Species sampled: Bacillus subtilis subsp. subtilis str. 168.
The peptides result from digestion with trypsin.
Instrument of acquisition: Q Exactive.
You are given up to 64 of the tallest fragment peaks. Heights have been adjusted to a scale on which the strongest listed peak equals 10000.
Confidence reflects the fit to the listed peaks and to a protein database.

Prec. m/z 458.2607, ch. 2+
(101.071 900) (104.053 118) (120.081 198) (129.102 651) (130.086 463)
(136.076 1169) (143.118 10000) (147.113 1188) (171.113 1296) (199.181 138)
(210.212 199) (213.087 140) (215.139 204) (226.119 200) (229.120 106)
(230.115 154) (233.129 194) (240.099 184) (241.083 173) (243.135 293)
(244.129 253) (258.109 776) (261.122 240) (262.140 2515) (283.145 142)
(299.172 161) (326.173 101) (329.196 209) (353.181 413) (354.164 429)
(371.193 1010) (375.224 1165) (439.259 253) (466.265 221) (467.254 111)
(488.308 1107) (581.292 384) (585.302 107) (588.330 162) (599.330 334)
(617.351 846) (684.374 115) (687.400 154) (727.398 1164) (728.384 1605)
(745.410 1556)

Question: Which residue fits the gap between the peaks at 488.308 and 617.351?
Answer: Difference 129.043, in line with glutamate (E) (residue mass 129.043).

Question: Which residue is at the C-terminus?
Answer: Lysine, K.

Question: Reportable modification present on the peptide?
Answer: No.

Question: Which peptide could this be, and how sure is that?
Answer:
1) GIQELIDK: 0.99

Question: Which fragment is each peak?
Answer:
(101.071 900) [Imm-Q] (104.053 118) [n/a] (120.081 198) [n/a] (129.102 651) [y1-H2O] (130.086 463) [y1-NH3]
(136.076 1169) [n/a] (143.118 10000) [a2] (147.113 1188) [y1] (171.113 1296) [b2] (199.181 138) [n/a]
(210.212 199) [n/a] (213.087 140) [n/a] (215.139 204) [EL-CO internal] (226.119 200) [n/a] (229.120 106) [ID internal]
(230.115 154) [QE-CO internal] (233.129 194) [n/a] (240.099 184) [QE-H2O internal] (241.083 173) [n/a] (243.135 293) [EL internal]
(244.129 253) [y2-H2O] (258.109 776) [QE internal] (261.122 240) [n/a] (262.140 2515) [y2] (283.145 142) [n/a]
(299.172 161) [b3] (326.173 101) [n/a] (329.196 209) [n/a] (353.181 413) [IQE-H2O internal] (354.164 429) [n/a]
(371.193 1010) [IQE internal] (375.224 1165) [y3] (439.259 253) [n/a] (466.265 221) [n/a] (467.254 111) [n/a]
(488.308 1107) [y4] (581.292 384) [n/a] (585.302 107) [n/a] (588.330 162) [n/a] (599.330 334) [n/a]
(617.351 846) [y5] (684.374 115) [n/a] (687.400 154) [n/a] (727.398 1164) [y6-H2O] (728.384 1605) [y6-NH3]
(745.410 1556) [y6]

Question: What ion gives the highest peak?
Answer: The peak at m/z 143.118 is the ion a2, which here means the first 2 residues (GI), charge 1+, minus CO.

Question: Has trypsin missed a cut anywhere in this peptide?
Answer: No missed sites.

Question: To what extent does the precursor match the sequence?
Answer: The m/z calculates to 458.2609, so the error is -0.5 ppm.